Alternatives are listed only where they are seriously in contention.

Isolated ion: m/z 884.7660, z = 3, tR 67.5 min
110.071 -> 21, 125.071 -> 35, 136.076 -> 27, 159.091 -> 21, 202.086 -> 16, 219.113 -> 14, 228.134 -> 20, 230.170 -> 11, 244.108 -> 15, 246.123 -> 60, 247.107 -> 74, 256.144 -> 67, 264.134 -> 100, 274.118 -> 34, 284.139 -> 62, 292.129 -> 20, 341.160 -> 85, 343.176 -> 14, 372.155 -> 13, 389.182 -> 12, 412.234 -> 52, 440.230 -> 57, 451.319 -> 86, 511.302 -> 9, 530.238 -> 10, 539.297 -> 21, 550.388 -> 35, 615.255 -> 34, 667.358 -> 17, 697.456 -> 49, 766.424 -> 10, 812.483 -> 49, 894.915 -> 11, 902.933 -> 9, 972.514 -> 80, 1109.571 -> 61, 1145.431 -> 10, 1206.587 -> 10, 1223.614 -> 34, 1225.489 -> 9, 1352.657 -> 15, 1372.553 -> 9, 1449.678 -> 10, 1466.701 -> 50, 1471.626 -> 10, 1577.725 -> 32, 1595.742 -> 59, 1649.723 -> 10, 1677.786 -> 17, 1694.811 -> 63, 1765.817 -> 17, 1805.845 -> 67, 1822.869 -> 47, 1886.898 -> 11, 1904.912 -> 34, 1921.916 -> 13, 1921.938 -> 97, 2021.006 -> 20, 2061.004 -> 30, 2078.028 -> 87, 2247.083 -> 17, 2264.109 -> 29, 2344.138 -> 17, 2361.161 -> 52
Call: QYPWGVVQVENENHC(+57.02)DFVK(+304.21)
Probability: 0.99
Modified residues: carbamidomethylation on C15 and a TMTpro tag on K19
Theoretical neutral mass: 2651.2763 Da
Error: -0.1 ppm
Bond coverage: 17 of 18
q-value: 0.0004
Neutral mass: 2651.276 Da
Marked peaks:
110.071 -> 21 Imm-H, 125.071 -> 35 unassigned, 136.076 -> 27 Imm-Y, 159.091 -> 21 Imm-W, 202.086 -> 16 unassigned, 219.113 -> 14 unassigned, 228.134 -> 20 internal VQ, 230.170 -> 11 unassigned, 244.108 -> 15 internal WG, 246.123 -> 60 unassigned, 247.107 -> 74 unassigned, 256.144 -> 67 internal PW-CO, 264.134 -> 100 a2, 274.118 -> 34 b2-H2O, 284.139 -> 62 internal PW, 292.129 -> 20 b2, 341.160 -> 85 internal PWG, 343.176 -> 14 internal WGV, 372.155 -> 13 b3-NH3, 389.182 -> 12 b3, 412.234 -> 52 unassigned, 440.230 -> 57 internal PWGV, 451.319 -> 86 y1, 511.302 -> 9 unassigned, 530.238 -> 10 unassigned, 539.297 -> 21 internal PWGVV, 550.388 -> 35 y2, 615.255 -> 34 b5-NH3, 667.358 -> 17 internal PWGVVQ, 697.456 -> 49 y3, 766.424 -> 10 unassigned, 812.483 -> 49 y4, 894.915 -> 11 unassigned, 902.933 -> 9 y12-H2O^2, 972.514 -> 80 y5, 1109.571 -> 61 y6, 1145.431 -> 10 unassigned, 1206.587 -> 10 y7-NH3, 1223.614 -> 34 y7, 1225.489 -> 9 unassigned, 1352.657 -> 15 y8, 1372.553 -> 9 unassigned, 1449.678 -> 10 y9-NH3, 1466.701 -> 50 y9, 1471.626 -> 10 unassigned, 1577.725 -> 32 y10-H2O, 1595.742 -> 59 y10, 1649.723 -> 10 unassigned, 1677.786 -> 17 y11-NH3, 1694.811 -> 63 y11, 1765.817 -> 17 unassigned, 1805.845 -> 67 y12-NH3, 1822.869 -> 47 y12, 1886.898 -> 11 unassigned, 1904.912 -> 34 y13-NH3, 1921.916 -> 13 unassigned, 1921.938 -> 97 y13, 2021.006 -> 20 y14, 2061.004 -> 30 y15-NH3, 2078.028 -> 87 y15, 2247.083 -> 17 y16-NH3, 2264.109 -> 29 y16, 2344.138 -> 17 y17-NH3, 2361.161 -> 52 y17

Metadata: Organism: Rattus norvegicus. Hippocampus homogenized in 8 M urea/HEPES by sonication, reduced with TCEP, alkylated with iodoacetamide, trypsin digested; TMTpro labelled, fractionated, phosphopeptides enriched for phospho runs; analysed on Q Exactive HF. Conditions of this sample: material: hippocampus; time: young adult (8 weeks old at start); tmt mix: ethanol gavage and water gavage rats; fraction: 17. The digestion used trypsin. Run on Q Exactive HF.